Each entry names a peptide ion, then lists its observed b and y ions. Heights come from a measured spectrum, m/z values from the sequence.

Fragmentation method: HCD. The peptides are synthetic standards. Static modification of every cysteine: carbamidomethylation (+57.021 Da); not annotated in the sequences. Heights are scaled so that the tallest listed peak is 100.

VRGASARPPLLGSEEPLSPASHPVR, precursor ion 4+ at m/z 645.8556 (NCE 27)
175.119 2 (y1)
254.653 1 (y4++)
256.177 1 (b2)
298.169 6 (y5++)
298.175 6 (b9+++)
333.688 1 (y6++)
349.706 2 (b7++)
371.240 9 (y3)
382.214 44 (y7++)
425.730 24 (y8++)
464.597 1 (b14+++)
482.272 1 (y9++)
503.301 2 (b10++)
507.611 5 (b15+++)
508.299 6 (y4)
530.799 12 (y10++)
539.962 5 (b16+++)
559.843 3 (b11++)
577.656 1 (b17+++)
588.354 3 (b12++)
595.331 8 (y5)
606.667 8 (b18+++)
628.339 2 (y18+++)
631.870 5 (b13++)
666.368 6 (y6)
696.391 19 (b14++)
698.406 1 (b7)
737.394 2 (b22+++)
760.913 100 (b15++)
763.421 44 (y7)
775.749 1 (y23+++)
802.768 1 (b24+++)
809.439 2 (b16++)
850.453 20 (y8)
865.981 23 (b17++)
909.497 26 (b18++)
963.537 2 (y9)
993.542 1 (b20++)
1037.058 1 (b21++)
1060.590 3 (y10)

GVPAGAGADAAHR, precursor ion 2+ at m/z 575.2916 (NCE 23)
157.097 1 (b2)
175.119 1 (y1)
254.150 1 (b3)
312.178 1 (y2)
325.187 1 (b4)
382.208 1 (b5)
383.215 1 (y3)
413.202 1 (y9++)
448.720 1 (y10++)
453.246 2 (b6)
454.252 1 (y4)
488.236 1 (b12++)
497.247 100 (y11++)
510.267 1 (b7)
546.781 1 (y12++)
569.279 1 (y5)
581.304 1 (b8)
640.316 1 (y6)
696.331 1 (b9)
697.338 3 (y7)
767.368 1 (b10)
768.375 1 (y8)
825.396 3 (y9)
838.405 1 (b11)
896.433 1 (y10)
975.464 1 (b12)
993.486 2 (y11)

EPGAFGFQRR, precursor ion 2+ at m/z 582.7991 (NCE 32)
175.119 11 (y1)
405.722 2 (y6++)
441.241 1 (y7++)
469.751 4 (y8++)
518.278 100 (y9++)
663.369 3 (y5)
810.437 1 (y6)
938.495 1 (y8)
990.479 4 (b9)

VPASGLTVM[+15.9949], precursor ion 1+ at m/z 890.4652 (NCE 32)
166.053 79 (y1)
197.128 35 (b2)
265.122 56 (y2)
268.166 21 (b3)
355.198 24 (b4)
366.169 30 (y3)
412.219 43 (b5)
479.253 9 (y4)
525.303 90 (b6)
536.275 6 (y5)
623.307 11 (y6)
626.351 100 (b7)
694.344 5 (y7)
725.419 48 (b8)
791.397 51 (y8)

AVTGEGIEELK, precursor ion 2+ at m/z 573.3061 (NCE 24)
147.113 17 (y1)
171.113 68 (b2)
260.197 11 (y2)
272.160 18 (b3)
389.239 6 (y3)
458.225 21 (b5)
488.253 66 (y9++)
518.282 10 (y4)
537.787 7 (y10++)
631.366 5 (y5)
688.388 31 (y6)
817.430 15 (y7)
874.452 37 (y8)
886.415 14 (b9)
975.499 100 (y9)

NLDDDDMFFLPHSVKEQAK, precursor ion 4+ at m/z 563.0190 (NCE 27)
147.113 5 (y1)
218.150 2 (y2)
228.134 12 (b2)
341.858 2 (y9+++)
343.161 1 (b3)
346.208 1 (y3)
379.552 2 (y10+++)
428.575 3 (y11+++)
458.188 1 (b4)
463.756 13 (y8++)
475.251 2 (y4)
477.598 11 (y12+++)
512.283 100 (y9++)
521.278 3 (y13+++)
568.825 39 (y10++)
573.215 3 (b5)
597.963 2 (y15+++)
603.346 2 (y5)
636.305 3 (y16+++)
642.359 89 (y11++)
674.647 4 (y17+++)
688.242 20 (b6)
702.414 1 (y6)
715.893 65 (y12++)
781.413 11 (y13++)
789.446 7 (y7)
819.283 11 (b7)
838.927 6 (y14++)
896.440 8 (y15++)
926.505 3 (y8)
953.954 2 (y16++)
966.351 3 (b8)
1023.558 12 (y9)